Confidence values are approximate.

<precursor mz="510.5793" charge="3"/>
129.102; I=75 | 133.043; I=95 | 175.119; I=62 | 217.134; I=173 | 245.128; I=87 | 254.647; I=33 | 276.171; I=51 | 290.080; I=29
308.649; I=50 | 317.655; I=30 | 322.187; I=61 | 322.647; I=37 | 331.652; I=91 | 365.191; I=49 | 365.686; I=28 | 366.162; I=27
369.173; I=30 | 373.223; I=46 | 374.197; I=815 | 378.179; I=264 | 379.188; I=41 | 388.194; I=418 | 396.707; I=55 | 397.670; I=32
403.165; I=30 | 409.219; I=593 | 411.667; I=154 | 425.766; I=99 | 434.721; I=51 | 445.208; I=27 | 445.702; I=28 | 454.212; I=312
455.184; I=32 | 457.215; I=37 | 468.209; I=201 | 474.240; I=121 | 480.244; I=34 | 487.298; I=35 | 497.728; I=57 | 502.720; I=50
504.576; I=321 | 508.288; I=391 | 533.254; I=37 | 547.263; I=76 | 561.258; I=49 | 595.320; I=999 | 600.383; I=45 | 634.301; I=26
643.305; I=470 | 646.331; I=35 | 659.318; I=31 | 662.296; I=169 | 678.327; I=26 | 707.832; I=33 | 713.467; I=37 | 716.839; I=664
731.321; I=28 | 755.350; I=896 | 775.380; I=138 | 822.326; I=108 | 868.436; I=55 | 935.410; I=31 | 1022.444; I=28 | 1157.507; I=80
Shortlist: {"PFKC[Carbamidomethyl]EIC[Carbamidomethyl]SVSFR": "99%"}
PTMs: carbamidomethylation on C4 and carbamidomethylation on C7 | Theoretical neutral mass: 1528.7167 Da | Bond coverage: 11 of 11
Labelled peaks:
129.102; I=75 [?] | 133.043; I=95 [C(cam) immonium] | 175.119; I=62 [y1] | 217.134; I=173 [a2] | 245.128; I=87 [b2] | 254.647; I=33 [y4^2+] | 276.171; I=51 [internal FK] | 290.080; I=29 [internal C[Carbamidomethyl]E]
308.649; I=50 [?] | 317.655; I=30 [?] | 322.187; I=61 [y2] | 322.647; I=37 [b5-18^2+] | 331.652; I=91 [b5^2+] | 365.191; I=49 [?] | 365.686; I=28 [?] | 366.162; I=27 [?]
369.173; I=30 [y6-18^2+] | 373.223; I=46 [b3] | 374.197; I=815 [?] | 378.179; I=264 [y6^2+] | 379.188; I=41 [b6-18^2+] | 388.194; I=418 [b6^2+] | 396.707; I=55 [?] | 397.670; I=32 [?]
403.165; I=30 [internal C[Carbamidomethyl]EI] | 409.219; I=593 [y3] | 411.667; I=154 [?] | 425.766; I=99 [?] | 434.721; I=51 [y7^2+] | 445.208; I=27 [?] | 445.702; I=28 [?] | 454.212; I=312 [?]
455.184; I=32 [?] | 457.215; I=37 [?] | 468.209; I=201 [b7^2+] | 474.240; I=121 [?] | 480.244; I=34 [?] | 487.298; I=35 [?] | 497.728; I=57 [?] | 502.720; I=50 [b8-18^2+]
504.576; I=321 [parent-18^3+] | 508.288; I=391 [y4] | 533.254; I=37 [b4] | 547.263; I=76 [?] | 561.258; I=49 [b9^2+] | 595.320; I=999 [y5] | 600.383; I=45 [?] | 634.301; I=26 [y10-18^2+]
643.305; I=470 [y10^2+] | 646.331; I=35 [?] | 659.318; I=31 [?] | 662.296; I=169 [b5] | 678.327; I=26 [?] | 707.832; I=33 [y11-18^2+] | 713.467; I=37 [?] | 716.839; I=664 [y11^2+]
731.321; I=28 [?] | 755.350; I=896 [y6] | 775.380; I=138 [b6] | 822.326; I=108 [?] | 868.436; I=55 [y7] | 935.410; I=31 [b7] | 1022.444; I=28 [b8] | 1157.507; I=80 [y9]

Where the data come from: Method used for fragmentation: HCD. The peptides are synthetic standards.